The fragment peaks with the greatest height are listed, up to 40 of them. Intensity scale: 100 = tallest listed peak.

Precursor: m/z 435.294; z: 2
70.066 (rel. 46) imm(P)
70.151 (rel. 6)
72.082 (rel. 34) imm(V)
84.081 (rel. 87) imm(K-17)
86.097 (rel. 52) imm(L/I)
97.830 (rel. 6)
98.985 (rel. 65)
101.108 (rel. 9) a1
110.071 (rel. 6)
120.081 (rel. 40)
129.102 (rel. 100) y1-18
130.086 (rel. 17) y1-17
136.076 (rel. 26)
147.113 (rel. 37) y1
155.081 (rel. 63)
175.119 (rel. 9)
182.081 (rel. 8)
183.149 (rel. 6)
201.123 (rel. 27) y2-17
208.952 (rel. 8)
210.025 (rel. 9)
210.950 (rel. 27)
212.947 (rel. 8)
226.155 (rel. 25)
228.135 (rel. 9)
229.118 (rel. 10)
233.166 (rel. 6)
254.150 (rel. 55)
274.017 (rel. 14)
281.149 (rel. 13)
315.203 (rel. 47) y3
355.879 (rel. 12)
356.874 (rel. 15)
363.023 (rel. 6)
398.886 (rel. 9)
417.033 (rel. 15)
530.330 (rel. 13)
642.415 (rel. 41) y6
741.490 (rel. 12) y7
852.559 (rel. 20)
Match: KVTILPAK 0.99
Mods: none
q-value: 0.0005
Taxon: Flavobacterium johnsoniae
Residues whose order the peaks leave open: T3-L5, P6-A7

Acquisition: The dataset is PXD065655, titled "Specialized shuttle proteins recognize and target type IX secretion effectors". This sample is of Flavobacterium johnsoniae origin. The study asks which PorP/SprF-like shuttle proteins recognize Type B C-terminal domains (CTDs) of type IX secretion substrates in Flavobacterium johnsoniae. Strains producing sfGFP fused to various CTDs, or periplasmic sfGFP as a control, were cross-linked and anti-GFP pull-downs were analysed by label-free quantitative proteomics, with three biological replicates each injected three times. Sample conditions: strain: CJ1827 (streptomycin-resistant derivative of ATCC 17061); material: cell lysate; medium: Casitone Yeast Extract (CYE); extract: anti-GFP co-immunoprecipitation after DSSO cross-linking. Digestion was done with trypsin. Tandem mass spectra were obtained on Q Exactive Plus. Note that fragments of known charge are reported as if singly charged.